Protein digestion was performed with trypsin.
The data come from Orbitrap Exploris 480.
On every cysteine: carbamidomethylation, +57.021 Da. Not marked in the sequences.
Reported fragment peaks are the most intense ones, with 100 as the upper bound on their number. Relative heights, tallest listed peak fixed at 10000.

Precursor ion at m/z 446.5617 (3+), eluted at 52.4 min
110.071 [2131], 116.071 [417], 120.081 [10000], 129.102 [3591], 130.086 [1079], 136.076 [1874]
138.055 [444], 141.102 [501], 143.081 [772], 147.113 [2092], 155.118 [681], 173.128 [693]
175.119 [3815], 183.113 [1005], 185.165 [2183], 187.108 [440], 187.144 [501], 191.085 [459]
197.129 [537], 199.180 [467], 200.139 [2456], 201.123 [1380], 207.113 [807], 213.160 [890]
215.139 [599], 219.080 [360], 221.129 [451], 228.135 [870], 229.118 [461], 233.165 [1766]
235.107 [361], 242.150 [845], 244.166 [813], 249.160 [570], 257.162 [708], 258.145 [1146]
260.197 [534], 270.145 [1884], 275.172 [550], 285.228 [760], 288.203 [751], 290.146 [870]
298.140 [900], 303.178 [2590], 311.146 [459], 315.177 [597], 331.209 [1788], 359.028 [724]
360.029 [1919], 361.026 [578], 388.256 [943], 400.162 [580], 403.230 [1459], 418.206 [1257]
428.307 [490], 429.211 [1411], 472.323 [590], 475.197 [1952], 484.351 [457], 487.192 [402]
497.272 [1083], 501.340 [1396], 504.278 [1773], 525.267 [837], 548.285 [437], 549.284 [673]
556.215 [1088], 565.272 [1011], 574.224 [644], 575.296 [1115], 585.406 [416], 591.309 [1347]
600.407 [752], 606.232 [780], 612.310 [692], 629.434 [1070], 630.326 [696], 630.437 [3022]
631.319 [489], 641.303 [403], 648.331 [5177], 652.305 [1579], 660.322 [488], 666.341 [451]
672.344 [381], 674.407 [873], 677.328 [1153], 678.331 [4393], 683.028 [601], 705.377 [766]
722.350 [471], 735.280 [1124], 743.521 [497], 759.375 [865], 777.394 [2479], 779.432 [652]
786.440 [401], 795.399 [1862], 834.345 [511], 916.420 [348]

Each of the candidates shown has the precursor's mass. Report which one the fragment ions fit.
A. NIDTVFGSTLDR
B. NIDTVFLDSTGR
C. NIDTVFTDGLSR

The peptide is NIDTVFGSTLDR (A). Looking at matched b and y ions, we get 8 for A, 5 for B and 5 for C.

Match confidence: high, 99%
Assigned peaks: 175.119 is y1 +R | 290.146 is y2 +D | 403.230 is y3 +L | 504.278 is y4 +T | 591.309 is y5 +S | 648.331 is y6 +G | 795.399 is y7 +F | 228.135 is b2 +NI | 630.326 is y6-H2O | 777.394 is y7-H2O | 525.267 is b5-H2O | 200.139 is a2 | 120.081 is immonium F